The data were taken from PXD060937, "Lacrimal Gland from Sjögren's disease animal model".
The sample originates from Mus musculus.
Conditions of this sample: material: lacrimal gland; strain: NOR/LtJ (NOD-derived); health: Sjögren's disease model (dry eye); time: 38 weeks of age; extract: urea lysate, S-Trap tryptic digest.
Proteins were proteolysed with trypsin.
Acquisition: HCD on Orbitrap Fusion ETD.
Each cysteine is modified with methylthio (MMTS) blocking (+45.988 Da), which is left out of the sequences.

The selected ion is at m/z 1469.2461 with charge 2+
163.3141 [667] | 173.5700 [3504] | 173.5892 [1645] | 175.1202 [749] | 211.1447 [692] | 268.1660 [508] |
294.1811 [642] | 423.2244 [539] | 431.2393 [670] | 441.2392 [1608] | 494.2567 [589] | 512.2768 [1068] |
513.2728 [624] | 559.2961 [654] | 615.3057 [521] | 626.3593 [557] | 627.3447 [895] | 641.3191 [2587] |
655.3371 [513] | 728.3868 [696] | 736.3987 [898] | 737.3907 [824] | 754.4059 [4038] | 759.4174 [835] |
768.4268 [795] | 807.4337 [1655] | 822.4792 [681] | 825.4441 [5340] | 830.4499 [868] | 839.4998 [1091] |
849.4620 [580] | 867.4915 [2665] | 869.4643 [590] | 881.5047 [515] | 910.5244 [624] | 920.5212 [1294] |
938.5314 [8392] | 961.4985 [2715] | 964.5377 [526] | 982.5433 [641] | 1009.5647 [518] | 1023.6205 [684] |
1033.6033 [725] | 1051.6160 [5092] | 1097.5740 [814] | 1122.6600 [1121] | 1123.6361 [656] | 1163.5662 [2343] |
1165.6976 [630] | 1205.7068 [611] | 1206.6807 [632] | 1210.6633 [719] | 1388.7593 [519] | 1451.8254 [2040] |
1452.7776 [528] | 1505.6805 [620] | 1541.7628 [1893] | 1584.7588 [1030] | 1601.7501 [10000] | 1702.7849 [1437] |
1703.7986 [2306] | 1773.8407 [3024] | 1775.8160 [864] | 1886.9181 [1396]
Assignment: LPLTEAELALIATPPEDSDMASLQQQR (confident)
Mods: none
Molecular formula: C126H209N33O45S
Share of listed intensity explained: 60%
Backbone bonds with an ion: 15 of 26
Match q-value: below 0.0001
Protein match: Perilipin-3 (Plin3, Q9DBG5)
Protein positions: 208-234
Organism: Mus musculus
Order taken from the database: L1-P2, L3-E7, P14-D17, S18-D19, S22-L23
Annotated peaks:
175.1202 → y1
211.1447 → b2
431.2393 → y3
441.2392 → internal PLTE
512.2768 → internal PLTEA
559.2961 → y4
641.3191 → internal PLTEAE
736.3987 → b7-H2O
754.4059 → b7
759.4174 → y6
830.4499 → y7
839.4998 → a8
867.4915 → b8
920.5212 → b9-H2O
938.5314 → b9
961.4985 → y8
1023.6205 → a10
1033.6033 → b10-H2O
1051.6160 → b10
1163.5662 → y10
1601.7501 → y14
1702.7849 → y15
1703.7986 → y15 M+1
1773.8407 → y16
1886.9181 → y17